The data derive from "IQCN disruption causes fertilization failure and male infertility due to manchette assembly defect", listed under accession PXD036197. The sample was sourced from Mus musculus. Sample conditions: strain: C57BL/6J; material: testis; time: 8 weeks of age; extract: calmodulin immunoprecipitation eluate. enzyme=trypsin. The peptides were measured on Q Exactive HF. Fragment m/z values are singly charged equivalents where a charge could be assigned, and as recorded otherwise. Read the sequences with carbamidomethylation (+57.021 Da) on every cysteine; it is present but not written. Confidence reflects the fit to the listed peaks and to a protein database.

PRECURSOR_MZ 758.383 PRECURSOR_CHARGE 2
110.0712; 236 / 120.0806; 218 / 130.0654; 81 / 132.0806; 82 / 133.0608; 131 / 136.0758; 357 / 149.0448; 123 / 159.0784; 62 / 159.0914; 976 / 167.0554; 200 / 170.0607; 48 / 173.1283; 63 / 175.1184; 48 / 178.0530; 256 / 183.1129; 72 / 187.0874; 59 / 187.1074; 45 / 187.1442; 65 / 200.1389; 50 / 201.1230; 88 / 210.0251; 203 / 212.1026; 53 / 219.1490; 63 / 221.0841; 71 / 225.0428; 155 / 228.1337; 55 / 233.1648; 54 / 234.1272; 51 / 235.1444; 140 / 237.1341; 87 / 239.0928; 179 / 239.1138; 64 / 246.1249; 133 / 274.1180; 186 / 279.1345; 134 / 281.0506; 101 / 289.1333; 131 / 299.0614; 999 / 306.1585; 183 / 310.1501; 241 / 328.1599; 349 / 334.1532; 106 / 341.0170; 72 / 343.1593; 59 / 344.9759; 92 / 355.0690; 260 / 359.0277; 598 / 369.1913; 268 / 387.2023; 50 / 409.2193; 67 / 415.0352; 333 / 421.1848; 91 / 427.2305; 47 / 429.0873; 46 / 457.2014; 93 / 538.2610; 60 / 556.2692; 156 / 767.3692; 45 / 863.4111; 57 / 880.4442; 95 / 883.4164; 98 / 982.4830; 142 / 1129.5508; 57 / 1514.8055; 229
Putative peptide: ISWFVNNVEVHTA, 99%
PTMs: none
Formula: C70H102N18O20
Share of listed intensity explained: 34%
Bonds covered: 7 of 12
Observed mass: 1514.751 Da
Stretches of unproven order: I1-S2, N6-V8, H11-A13
Identified fragments:
| m/z | ion |
|---|---|
| 110.0712 | H immonium |
| 120.0806 | F immonium |
| 159.0914 | W immonium |
| 173.1283 | a2 |
| 183.1129 | b2-H2O |
| 201.1230 | b2 |
| 310.1501 | y3-H2O |
| 328.1599 | y3 |
| 343.1593 | internal-NVE |
| 369.1913 | b3-H2O |
| 387.2023 | b3 |
| 409.2193 | y4-H2O |
| 421.1848 | internal-SWF |
| 427.2305 | y4 |
| 457.2014 | internal-NNVE |
| 538.2610 | y5-H2O |
| 556.2692 | y5 |
| 883.4164 | y8 |
| 982.4830 | y9 |
| 1129.5508 | y10 |